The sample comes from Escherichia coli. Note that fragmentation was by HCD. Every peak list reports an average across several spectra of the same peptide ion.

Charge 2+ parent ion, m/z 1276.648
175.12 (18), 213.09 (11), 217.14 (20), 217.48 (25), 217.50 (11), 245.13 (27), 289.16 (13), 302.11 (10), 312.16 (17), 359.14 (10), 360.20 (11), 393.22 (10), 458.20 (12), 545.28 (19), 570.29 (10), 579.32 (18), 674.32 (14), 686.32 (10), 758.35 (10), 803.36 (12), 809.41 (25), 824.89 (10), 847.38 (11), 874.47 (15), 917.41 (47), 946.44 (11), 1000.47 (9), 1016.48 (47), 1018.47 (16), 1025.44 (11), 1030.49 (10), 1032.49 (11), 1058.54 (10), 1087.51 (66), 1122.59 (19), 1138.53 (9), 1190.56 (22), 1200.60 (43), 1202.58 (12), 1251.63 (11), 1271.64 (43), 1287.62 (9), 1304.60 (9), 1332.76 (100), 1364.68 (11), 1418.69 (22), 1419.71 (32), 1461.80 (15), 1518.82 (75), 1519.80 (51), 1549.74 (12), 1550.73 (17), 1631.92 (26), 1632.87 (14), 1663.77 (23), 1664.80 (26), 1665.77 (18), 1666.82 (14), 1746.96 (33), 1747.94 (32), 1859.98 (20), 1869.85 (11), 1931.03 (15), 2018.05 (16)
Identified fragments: y(1) = 175.12, y(3) = 393.22, y(5) = 579.32, y(7) = 809.41, y(10) = 1122.59, y(12) = 1332.76, y(13) = 1461.80, y(14) = 1518.82, y(15) = 1631.92, y(16) = 1746.96, b(9)-H2O = 1016.48, y(14) M+1 = 1519.80, y(16) M+1 = 1747.94
Plausible peptides:
- WTSQSAL(diox)DLGEPLSLITESVFAR | 0.90
Mods: dioxidation on L7; Molecular formula: C113H178N28O39; Source protein: 6-phosphogluconate dehydrogenase, decarboxylating (gnd, P00350); Organism: Escherichia coli; Order not fixed by the main ion series: W1-L7, P12-L13, S14-I16, T17-E18, S19-V20, F21-A22